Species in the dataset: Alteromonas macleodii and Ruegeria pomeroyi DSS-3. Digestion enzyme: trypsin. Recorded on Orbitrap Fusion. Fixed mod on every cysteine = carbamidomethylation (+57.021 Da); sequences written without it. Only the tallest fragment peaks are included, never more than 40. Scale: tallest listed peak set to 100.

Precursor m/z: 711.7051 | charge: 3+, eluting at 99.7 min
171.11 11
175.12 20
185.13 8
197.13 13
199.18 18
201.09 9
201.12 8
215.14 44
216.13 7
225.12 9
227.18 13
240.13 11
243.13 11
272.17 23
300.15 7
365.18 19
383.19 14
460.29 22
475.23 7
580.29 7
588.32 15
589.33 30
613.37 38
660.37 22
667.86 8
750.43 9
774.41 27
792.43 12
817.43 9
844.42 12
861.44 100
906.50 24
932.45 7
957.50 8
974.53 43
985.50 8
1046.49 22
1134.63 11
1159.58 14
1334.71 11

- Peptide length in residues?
  Number of residues: 20.

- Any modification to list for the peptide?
  The answer is no.

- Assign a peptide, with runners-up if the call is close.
  SKGAMLTQDNLLSNAETLAR, 0.99

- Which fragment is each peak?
  175.12 -> y1; 460.29 -> y4; 589.33 -> y5; 660.37 -> y6; 774.41 -> y7; 861.44 -> y8; 974.53 -> y9; 216.13 -> b2; 475.23 -> b5; 588.32 -> b6; 817.43 -> b8; 932.45 -> b9; 1046.49 -> b10; 1159.58 -> b11; 580.29 -> b11++; 844.42 -> y8-NH3; 957.50 -> y9-NH3; 185.13 -> int(LA); 197.13 -> int(LT-H2O); 199.18 -> int(LL-CO); 201.09 -> int(AE); 201.12 -> int(LS); 215.14 -> int(LT); 227.18 -> int(LL)
Looks chimeric with: EIGTVEGIAEGDVLHPLQQK, charge 3, m/z 711.71; its peaks: 243.13 -> b2; 300.15 -> b3; 613.37 -> y5; 750.43 -> y6; 1134.63 -> y10; 1334.71 -> y12